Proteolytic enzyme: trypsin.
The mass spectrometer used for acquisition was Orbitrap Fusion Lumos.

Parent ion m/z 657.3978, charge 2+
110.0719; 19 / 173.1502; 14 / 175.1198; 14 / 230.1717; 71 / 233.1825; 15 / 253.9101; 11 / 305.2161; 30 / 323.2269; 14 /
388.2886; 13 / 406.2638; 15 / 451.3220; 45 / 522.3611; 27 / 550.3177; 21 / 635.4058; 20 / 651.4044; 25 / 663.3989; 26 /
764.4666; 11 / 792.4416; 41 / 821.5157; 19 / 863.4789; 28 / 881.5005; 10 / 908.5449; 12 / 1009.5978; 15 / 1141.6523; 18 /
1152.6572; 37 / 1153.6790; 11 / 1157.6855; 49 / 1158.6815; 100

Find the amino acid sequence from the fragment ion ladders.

For the precursor at m/z 657.3978 in charge state 2+, the neutral mass is 1312.781 Da.

y series, C-terminal end first, starting from the mass of water plus a proton (19.018):
y1 451.3220: +432.3042 = K(+304.21)
y2 522.3611: +71.0391 = A
y3 651.4044: +129.0433 = E
y5 821.5157: +170.1113 = possibly A + V, or G + L/I (order not shown)
y6 908.5449: +87.0292 = S
What is left from the last y ion to MH+: 405.24 = T with the terminal +304.21

Beginning at a proton (1.007), read the b ions from the N-terminus:
b1 406.2638: +405.2565 = T with the terminal +304.21
b3 550.3177: +144.0539 = possibly G + S (order not shown)
b4 663.3989: +113.0812 = L/I
b5 792.4416: +129.0427 = E
b6 863.4789: +71.0373 = A
Taking water and the last b ion from MH+ leaves 432.30 = K(+304.21)

The complement of y 821.5157 lies 57.04 from b 550.3177: G

Peptide match [TMTpro]-TSGLEAK[TMTpro]; calc. mass 1312.785 Da. The steps do not tell L from I, so the letters chosen there are not shown by the ladders.

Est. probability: 0.90
Fragment matches: 451.3220 y1+ | 792.4416 b5+ | 305.2161 cleaved tag | 863.4789 b6+ | 522.3611 y2+ | 663.3989 b4+ | 651.4044 y3+ | 550.3177 b3+ | 635.4058 a4+ | 821.5157 y5+ | 406.2638 b1+ | 908.5449 y6+